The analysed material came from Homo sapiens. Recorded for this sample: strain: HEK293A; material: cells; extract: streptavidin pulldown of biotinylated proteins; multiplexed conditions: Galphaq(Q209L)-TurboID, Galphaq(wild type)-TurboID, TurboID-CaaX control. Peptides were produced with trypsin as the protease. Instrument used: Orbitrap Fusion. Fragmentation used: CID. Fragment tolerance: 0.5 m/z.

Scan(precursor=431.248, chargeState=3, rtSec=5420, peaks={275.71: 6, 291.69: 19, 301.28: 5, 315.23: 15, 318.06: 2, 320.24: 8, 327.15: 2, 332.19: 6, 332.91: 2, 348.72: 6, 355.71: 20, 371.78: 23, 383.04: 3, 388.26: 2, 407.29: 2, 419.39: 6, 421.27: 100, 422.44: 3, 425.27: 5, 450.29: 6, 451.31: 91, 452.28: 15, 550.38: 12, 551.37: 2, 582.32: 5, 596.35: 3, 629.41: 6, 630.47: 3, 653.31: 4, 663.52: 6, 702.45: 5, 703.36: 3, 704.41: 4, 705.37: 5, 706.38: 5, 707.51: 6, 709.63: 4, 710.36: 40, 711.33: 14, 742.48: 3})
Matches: {"[TMTpro]-GFSGGMK[TMTpro]": "firm"}
Elemental formula: C45[13C]14H96N10[15N]4O15S; Monoisotopic mass: 1290.7251 Da; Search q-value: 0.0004; Precursor neutral mass: 1290.722 Da
Assigned peaks: 451.31 = y1, 582.32 = y2, 291.69 = y2^2+, 348.72 = y4^2+, 596.35 = b3, 653.31 = b4, 710.36 = b5, 355.71 = b5^2+, 421.27 = b6^2+, 452.28 = y1 isotope, 711.33 = b5 isotope